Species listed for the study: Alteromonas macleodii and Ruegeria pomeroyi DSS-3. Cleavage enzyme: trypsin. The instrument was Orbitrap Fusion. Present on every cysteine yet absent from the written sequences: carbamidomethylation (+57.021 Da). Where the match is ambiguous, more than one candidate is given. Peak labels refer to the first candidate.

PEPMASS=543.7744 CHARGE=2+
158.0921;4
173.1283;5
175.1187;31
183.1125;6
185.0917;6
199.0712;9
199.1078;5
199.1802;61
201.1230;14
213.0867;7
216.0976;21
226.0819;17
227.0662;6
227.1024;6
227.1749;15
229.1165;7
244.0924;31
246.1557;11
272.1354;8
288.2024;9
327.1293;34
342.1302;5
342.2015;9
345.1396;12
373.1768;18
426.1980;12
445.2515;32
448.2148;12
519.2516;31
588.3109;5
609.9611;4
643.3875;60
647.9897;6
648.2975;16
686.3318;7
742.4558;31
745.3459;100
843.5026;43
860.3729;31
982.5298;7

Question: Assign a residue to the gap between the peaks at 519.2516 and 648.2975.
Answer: It works out to 129.0459, which fits glutamate (E) (residue mass 129.0426).

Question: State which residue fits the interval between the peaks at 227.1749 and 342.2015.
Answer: The interval measures 115.0266 and matches aspartate (D), residue mass 115.0269.

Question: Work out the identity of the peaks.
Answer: y1 +R 175.1187, y4 +GTD 448.2148, y5 +A 519.2516, y6 +E 648.2975, y7 +P 745.3459, y7++ 373.1768, y8 +D 860.3729, b2 +LI 227.1749, b3 +D 342.2015, y1-NH3 158.0921, y2-H2O 272.1354, a2 199.1802, DP-CO internal 185.0917, PE-CO internal 199.1078, ID-CO internal 201.1230, DP internal 213.0867, PE internal 227.1024, ID internal 229.1165, DPE internal 342.1302

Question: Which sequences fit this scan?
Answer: LIDPEAGTDR
Confidence in the match: secure, 99%
Probably mixed in: NETVVVGVNR, 2+, precursor 543.80. Ions: b2 244.0924, b3 345.1396, y4 445.2515, y6 643.3875, y7 742.4558, y8 843.5026